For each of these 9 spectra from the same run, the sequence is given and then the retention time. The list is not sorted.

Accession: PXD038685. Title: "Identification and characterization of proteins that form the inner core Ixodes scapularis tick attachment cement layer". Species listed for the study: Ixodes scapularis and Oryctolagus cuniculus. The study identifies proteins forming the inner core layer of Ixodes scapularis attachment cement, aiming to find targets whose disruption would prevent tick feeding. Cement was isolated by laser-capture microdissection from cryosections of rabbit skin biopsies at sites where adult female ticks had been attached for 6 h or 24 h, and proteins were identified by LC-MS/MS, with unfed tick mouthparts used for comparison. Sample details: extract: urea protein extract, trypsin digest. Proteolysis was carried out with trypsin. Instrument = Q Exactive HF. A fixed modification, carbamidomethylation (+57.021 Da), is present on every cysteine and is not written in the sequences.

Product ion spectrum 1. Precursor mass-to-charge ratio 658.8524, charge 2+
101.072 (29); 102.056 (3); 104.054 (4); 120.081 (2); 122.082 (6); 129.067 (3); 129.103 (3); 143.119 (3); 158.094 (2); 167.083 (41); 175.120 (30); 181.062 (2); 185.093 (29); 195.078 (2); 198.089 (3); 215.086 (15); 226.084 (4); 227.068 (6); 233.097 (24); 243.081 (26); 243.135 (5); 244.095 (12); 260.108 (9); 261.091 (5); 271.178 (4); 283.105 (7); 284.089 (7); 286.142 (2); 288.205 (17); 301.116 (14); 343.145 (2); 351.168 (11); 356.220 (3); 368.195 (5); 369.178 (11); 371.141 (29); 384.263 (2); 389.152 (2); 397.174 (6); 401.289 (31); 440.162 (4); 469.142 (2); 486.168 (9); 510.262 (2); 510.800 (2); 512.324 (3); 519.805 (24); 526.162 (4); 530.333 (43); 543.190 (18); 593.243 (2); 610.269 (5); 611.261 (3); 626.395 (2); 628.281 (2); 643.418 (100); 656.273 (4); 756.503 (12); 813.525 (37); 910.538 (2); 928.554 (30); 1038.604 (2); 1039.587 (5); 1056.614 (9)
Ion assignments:
175.120  y1
288.205  y2
401.289  y3
530.333  y4
643.418  y5
756.503  y6
813.525  y7
928.554  y8
1056.614  y9
261.091  b2
389.152  b3
158.094  y1-17
271.178  y2-17
384.263  y3-17
512.324  y4-18
626.395  y5-17
910.538  y8-18
1038.604  y9-18
1039.587  y9-17
519.805  y9-18^2+
243.081  b2-18
371.141  b3-18
486.168  b4-18
543.190  b5-18
656.273  b6-18
102.056  a1
233.097  a2
243.135  int(LE)
244.095  int(QD)
260.108  int(MQ)
286.142  int(DGI)
301.116  int(QDG)
356.220  int(ILE)
101.072  imm Q
104.054  imm M
Proposed sequence: EMQDGILELIR (99%)
Retention time: 108.2 min

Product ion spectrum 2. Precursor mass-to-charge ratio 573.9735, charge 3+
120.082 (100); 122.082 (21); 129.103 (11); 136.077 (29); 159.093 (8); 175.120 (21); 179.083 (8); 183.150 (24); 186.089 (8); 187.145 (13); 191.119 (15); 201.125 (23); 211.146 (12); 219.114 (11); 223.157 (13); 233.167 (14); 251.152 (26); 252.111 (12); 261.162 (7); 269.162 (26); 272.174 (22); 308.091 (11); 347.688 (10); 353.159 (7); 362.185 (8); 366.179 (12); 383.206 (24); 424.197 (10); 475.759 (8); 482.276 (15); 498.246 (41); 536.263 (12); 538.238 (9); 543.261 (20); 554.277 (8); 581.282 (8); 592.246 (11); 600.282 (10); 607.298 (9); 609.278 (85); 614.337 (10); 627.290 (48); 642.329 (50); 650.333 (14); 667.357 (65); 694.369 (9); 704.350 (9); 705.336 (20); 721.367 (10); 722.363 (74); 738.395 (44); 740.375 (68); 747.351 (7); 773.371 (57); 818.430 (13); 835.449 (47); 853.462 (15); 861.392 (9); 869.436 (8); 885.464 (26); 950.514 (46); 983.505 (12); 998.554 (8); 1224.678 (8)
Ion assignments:
269.162  y2
383.206  y3
482.276  y4
667.357  y6
738.395  y7
885.464  y8
998.554  y9
353.159  b3
424.197  b4
538.238  b5
609.278  b6
722.363  b7
835.449  b8
251.152  y2-18
366.179  y3-17
650.333  y6-17
721.367  y7-17
592.246  b6-17
704.350  b7-18
705.336  b7-17
581.282  a6
694.369  a7
186.089  int(AN)
191.119  int(FA-28)
219.114  int(FA)
233.167  int(LF-28)
252.111  int(NH)
261.162  int(LF)
120.082  imm F
Proposed sequence: NTHANAILFAGQVNHL (99%)
Retention time: 87.1 min

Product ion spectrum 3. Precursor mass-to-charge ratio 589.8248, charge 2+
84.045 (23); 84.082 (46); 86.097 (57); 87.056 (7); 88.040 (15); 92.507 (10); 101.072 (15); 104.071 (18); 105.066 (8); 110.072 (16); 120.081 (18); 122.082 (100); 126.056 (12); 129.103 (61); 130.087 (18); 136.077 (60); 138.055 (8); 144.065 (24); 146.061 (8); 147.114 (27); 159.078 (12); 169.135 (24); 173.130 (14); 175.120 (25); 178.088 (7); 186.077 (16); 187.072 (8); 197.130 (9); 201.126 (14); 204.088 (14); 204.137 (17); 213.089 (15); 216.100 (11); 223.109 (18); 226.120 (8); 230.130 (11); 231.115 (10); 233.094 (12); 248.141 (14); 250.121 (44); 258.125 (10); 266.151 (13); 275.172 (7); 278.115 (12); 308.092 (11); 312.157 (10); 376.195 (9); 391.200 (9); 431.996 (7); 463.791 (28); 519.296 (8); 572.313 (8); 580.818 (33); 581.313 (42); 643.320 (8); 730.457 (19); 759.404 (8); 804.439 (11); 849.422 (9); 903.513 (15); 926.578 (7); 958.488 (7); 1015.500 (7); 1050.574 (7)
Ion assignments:
147.114  y1
204.137  y2
275.172  y3
519.296  y5
804.439  y7
903.513  y8
1050.574  y9
129.103  y1-18
130.087  y1-17
258.125  b2-18
643.320  b5-17
958.488  b8-17
1015.500  b9-17
101.072  a1
248.141  a2
580.818  prec-18^2+
581.313  prec-17^2+
84.045  imm E-18
84.082  imm K-17
120.081  imm F
Proposed sequence: QFVERPFAGK (99%)
Retention time: 61.8 min

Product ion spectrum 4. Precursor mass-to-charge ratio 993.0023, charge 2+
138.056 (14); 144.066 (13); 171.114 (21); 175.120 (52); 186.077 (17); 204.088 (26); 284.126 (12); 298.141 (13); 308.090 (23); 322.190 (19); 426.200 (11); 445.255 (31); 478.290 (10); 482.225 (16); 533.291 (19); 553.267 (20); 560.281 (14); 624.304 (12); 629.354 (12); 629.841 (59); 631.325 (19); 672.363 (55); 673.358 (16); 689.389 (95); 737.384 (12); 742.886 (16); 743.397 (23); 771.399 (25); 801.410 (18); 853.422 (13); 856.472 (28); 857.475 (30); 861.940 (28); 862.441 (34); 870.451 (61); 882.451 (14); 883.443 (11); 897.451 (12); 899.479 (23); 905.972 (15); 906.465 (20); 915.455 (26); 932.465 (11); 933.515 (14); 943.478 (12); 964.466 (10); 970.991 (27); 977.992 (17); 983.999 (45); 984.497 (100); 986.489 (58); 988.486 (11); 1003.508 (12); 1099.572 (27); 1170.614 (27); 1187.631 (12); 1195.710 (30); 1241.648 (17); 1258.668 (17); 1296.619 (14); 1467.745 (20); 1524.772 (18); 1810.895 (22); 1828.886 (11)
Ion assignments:
175.120  y1
322.190  y2
478.290  y3
689.389  y5
932.465  y7
1003.508  y8
1187.631  y10
1258.668  y11
629.841  y11^2+
742.886  y13^2+
771.399  y14^2+
870.451  y16^2+
905.972  y17^2+
1296.619  b14
1810.895  b18
672.363  y5-17
801.410  y6-17
915.455  y7-17
986.489  y8-17
1099.572  y9-17
1170.614  y10-17
1241.648  y11-17
1467.745  y13-17
1524.772  y14-17
861.940  y16-17^2+
897.451  y17-17^2+
426.200  b5-18
964.466  b11-18
983.999  prec-18^2+
984.497  prec-17^2+
284.126  int(GPE)
298.141  int(PEA)
482.225  int(PTGPE)
553.267  int(PTGPEA)
862.441  y16-17^2+ isotope
906.465  y17^2+ isotope
Proposed sequence: SSAPTGPEAAIANEPNRFR (99%)
Retention time: 67.6 min

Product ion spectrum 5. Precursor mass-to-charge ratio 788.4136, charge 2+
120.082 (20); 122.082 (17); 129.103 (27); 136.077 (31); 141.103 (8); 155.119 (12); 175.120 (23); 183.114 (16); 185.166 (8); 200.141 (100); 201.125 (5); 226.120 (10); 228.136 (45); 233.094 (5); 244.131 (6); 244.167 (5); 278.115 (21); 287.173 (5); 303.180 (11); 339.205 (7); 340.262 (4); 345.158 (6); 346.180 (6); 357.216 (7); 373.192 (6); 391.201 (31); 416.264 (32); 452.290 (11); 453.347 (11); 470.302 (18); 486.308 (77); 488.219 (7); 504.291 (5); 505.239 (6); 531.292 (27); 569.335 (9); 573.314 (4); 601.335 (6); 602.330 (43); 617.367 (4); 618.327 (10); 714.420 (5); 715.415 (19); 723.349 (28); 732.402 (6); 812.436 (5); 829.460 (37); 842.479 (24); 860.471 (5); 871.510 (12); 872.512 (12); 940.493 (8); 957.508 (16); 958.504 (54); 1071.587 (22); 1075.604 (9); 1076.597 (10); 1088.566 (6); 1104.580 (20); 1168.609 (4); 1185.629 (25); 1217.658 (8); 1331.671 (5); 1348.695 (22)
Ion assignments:
175.120  y1
303.180  y2
416.264  y3
531.292  y4
602.330  y5
715.415  y6
829.460  y7
958.504  y8
1071.587  y9
1185.629  y10
1348.695  y11
228.136  b2
391.201  b3
505.239  b4
618.327  b5
812.436  y7-17
940.493  y8-18
1168.609  y10-17
1331.671  y11-17
373.192  b3-18
488.219  b4-17
200.141  a2
278.115  int(YN)
136.077  imm Y
Proposed sequence: NIYNLENLADLQR (99%)
Retention time: 95.9 min

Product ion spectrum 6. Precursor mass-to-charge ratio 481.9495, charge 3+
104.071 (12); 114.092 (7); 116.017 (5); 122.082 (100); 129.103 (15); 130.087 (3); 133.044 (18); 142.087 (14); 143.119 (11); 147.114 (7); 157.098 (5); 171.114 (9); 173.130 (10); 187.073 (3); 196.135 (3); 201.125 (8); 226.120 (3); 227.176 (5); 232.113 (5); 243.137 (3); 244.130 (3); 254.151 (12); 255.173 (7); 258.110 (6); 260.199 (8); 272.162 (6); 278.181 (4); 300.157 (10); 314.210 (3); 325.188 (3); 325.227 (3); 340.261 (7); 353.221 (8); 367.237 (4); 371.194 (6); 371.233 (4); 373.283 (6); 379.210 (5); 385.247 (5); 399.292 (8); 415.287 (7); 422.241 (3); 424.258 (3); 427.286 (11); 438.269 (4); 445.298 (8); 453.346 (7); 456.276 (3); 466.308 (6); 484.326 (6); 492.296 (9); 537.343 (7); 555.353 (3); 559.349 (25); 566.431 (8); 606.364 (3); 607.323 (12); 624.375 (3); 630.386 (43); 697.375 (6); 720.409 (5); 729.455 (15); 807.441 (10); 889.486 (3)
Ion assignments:
147.114  y1
260.199  y2
373.283  y3
559.349  y5
630.386  y6
729.455  y7
889.486  y8
171.114  b2
272.162  b3
371.233  b4
555.353  b6
129.103  y1-18
130.087  y1-17
254.151  b3-18
353.221  b4-18
466.308  b5-18
537.343  b6-18
697.375  b7-18
143.119  a2
258.110  int(AGE)
300.157  int(GEL)
314.210  int(TVI)
371.194  int(AGEL)
385.247  int(ATVI)
133.044  imm C(cam)
Proposed sequence: VATVIACVAGELLK (99%)
Retention time: 117.8 min

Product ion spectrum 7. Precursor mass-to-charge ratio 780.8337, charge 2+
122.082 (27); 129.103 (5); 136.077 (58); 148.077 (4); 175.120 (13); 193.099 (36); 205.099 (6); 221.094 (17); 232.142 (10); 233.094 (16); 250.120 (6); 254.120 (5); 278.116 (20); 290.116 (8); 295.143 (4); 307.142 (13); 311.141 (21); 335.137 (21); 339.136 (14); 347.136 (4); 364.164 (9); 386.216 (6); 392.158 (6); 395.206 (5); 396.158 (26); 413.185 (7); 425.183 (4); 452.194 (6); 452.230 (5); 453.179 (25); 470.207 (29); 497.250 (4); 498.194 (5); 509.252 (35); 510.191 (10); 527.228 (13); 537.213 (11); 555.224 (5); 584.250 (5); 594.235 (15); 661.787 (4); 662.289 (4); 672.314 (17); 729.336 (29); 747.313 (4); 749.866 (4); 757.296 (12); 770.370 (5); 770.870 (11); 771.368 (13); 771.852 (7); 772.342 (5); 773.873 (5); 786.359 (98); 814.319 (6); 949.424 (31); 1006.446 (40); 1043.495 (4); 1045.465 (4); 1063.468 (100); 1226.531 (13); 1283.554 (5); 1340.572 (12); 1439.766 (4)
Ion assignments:
175.120  y1
232.142  y2
395.206  y3
452.230  y4
509.252  y5
672.314  y6
729.336  y7
786.359  y8
949.424  y9
1006.446  y10
1063.468  y11
1226.531  y12
1283.554  y13
1340.572  y14
221.094  b2
278.116  b3
335.137  b4
555.224  b6
537.213  b6-18
594.235  b7-18
757.296  b8-18
814.319  b9-18
193.099  a2
250.120  a3
307.142  a4
527.228  a6
136.077  imm Y
Proposed sequence: GYGGYGGYGGYGGYGR (99%)
Retention time: 68.6 min

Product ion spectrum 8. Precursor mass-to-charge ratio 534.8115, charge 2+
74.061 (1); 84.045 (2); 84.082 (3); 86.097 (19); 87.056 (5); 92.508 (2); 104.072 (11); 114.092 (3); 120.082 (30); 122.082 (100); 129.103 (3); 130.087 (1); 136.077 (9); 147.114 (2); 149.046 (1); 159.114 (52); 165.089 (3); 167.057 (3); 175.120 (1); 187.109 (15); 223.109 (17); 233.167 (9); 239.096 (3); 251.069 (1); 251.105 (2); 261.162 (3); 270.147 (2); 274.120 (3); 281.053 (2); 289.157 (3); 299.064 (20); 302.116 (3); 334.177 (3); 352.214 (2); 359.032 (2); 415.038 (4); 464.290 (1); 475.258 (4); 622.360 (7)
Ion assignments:
147.114  y1
464.290  y4
622.360  y6
187.109  b2
334.177  b3
129.103  y1-18
130.087  y1-17
159.114  a2
84.082  imm K-17
86.097  imm L/I
120.082  imm F
Proposed sequence: SVFLSAFAVK (99%)
Retention time: 101.8 min

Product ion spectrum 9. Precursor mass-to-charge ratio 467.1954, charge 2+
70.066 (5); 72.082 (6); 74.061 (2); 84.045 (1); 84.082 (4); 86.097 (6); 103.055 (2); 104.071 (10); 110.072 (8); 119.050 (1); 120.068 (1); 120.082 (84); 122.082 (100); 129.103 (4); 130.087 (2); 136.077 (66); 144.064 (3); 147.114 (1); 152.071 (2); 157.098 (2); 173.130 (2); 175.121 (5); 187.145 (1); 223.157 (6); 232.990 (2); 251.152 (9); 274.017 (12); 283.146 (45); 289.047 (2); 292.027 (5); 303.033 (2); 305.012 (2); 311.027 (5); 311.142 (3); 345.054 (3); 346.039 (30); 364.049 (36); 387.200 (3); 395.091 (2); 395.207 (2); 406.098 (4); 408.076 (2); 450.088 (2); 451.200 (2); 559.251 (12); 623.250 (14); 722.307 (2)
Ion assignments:
175.121  y1
451.200  y3
623.250  y5
311.142  b2
387.200  y3-64
559.251  y5-64
722.307  y6-64
283.146  a2
84.045  imm E-18
120.082  imm F
136.077  imm Y
Proposed sequence: FYGDM[Oxidation]ER (90%)
Retention time: 52.0 min